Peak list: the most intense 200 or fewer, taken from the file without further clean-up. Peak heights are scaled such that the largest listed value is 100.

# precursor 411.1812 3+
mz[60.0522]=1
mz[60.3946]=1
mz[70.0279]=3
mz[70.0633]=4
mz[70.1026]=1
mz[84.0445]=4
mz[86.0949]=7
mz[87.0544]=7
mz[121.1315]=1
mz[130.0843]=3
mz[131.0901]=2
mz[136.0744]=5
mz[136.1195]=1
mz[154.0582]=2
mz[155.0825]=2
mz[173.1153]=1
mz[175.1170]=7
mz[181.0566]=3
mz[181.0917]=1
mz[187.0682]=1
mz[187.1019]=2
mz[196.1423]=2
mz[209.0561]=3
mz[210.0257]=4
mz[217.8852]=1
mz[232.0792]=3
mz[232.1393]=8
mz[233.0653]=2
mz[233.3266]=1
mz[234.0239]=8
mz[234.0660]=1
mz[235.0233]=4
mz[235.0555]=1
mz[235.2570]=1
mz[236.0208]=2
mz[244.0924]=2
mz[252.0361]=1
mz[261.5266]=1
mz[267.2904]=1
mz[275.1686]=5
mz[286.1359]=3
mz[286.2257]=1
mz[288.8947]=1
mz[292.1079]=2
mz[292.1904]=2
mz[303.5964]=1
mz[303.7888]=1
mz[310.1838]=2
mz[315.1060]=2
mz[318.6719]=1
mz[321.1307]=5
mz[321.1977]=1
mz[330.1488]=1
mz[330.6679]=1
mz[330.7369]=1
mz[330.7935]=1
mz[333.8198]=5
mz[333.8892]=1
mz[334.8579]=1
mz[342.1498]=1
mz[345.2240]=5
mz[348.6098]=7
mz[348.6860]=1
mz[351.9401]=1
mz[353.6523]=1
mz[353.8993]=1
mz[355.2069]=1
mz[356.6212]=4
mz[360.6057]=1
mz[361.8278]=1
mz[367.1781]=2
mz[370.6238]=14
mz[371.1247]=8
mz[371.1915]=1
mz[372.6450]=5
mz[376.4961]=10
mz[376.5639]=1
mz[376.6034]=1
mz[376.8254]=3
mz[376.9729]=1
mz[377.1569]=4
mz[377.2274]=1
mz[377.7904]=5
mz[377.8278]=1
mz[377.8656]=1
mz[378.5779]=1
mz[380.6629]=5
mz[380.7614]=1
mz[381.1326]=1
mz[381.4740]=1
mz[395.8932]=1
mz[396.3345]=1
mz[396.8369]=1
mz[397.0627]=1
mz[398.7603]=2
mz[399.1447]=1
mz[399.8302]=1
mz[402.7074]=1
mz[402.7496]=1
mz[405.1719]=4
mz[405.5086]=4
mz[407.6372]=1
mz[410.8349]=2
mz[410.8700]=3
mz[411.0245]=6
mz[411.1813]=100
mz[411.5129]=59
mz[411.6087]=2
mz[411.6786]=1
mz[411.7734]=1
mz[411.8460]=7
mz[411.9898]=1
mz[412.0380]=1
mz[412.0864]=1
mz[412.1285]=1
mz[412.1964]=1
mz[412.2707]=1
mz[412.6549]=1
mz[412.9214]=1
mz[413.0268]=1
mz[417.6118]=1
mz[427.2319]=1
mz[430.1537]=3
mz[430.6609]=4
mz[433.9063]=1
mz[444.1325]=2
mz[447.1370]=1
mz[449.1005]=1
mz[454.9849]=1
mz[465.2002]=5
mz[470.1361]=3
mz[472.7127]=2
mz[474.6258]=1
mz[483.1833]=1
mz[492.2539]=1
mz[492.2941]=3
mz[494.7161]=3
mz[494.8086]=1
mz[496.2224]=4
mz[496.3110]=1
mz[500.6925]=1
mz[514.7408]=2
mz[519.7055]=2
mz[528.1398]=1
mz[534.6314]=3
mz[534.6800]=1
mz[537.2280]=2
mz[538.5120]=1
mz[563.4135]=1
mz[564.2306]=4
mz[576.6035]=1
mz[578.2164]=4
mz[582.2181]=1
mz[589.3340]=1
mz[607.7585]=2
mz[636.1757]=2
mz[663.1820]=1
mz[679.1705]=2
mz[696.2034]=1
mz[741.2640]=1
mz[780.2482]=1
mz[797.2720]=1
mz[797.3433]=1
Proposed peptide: NEDLTEFLGR with a calcium ion in place of two protons (+37.947 Da) (unlocalised) [90%]
Protein match: Glycine dehydrogenase (gcvP1, I3R783) | Neutral mass: 1230.522 Da
Marked peaks:
84.04	immonium E-H2O
86.09	immonium L/I
87.05	a1
173.12	y3²⁺
175.12	y1
232.14	y2
244.09	b2
330.15	y5²⁺
345.22	y3
380.66	y6²⁺
405.17	prec-H2O³⁺
405.51	prec-NH3³⁺
411.18	prec³⁺
411.51	prec³⁺ M+1
492.29	y4
494.72	y8²⁺

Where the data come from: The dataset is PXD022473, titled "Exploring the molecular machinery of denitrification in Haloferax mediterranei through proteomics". The sample was taken from Haloferax mediterranei ATCC 33500. Sample conditions: strain: R-4 (ATCC 33500); material: membrane fraction (detergent micelles); genotype: wild type; treatment: anaerobic with 50 mM nitrate (denitrifying); time: 6 days anaerobic incubation; medium: 20% salt water with 0.5% yeast extract; extract: Triton X-100 solubilised membrane proteins; method: reversed-phase peptide LC, positive ESI QTOF, Auto MS/MS. Enzymatic digestion was performed using trypsin. Tandem mass spectra were obtained by CID.